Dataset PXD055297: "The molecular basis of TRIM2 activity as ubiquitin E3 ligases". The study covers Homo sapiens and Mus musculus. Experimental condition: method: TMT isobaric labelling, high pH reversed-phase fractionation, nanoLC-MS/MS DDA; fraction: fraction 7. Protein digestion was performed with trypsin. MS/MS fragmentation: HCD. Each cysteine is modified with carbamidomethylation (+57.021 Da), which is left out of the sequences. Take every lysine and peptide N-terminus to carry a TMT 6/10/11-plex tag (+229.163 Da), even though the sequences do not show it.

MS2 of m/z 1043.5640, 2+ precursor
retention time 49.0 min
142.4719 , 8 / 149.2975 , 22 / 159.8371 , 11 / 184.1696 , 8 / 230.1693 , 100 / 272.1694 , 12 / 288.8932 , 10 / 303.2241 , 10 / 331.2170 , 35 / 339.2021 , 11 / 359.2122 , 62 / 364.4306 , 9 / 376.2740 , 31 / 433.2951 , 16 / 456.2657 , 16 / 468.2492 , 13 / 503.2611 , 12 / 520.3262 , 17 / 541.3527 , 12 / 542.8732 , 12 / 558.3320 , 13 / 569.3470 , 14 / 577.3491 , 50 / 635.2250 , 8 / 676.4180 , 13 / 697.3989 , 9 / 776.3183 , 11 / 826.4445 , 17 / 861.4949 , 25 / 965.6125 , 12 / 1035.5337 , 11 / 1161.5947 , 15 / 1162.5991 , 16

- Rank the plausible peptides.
  EPIQEVNADANVGSGK
ID confidence: 0.99
Lower-ranked matches: none found

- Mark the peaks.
  whole tag 230.1693
a1 331.2170
int. PIQ 339.2021
b1 359.2122
y1 376.2740
y2 433.2951
b2 456.2657
y3 520.3262
a3 541.3527
b3 569.3470
y4 577.3491
y5 676.4180
b4 697.3989
b5 826.4445
y7 861.4949
y10 1161.5947
y10 isotope 1162.5991

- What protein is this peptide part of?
  Cytoskeleton-associated protein 2 (Ckap2, Q3V1H1, Mus musculus), residues 517 to 532.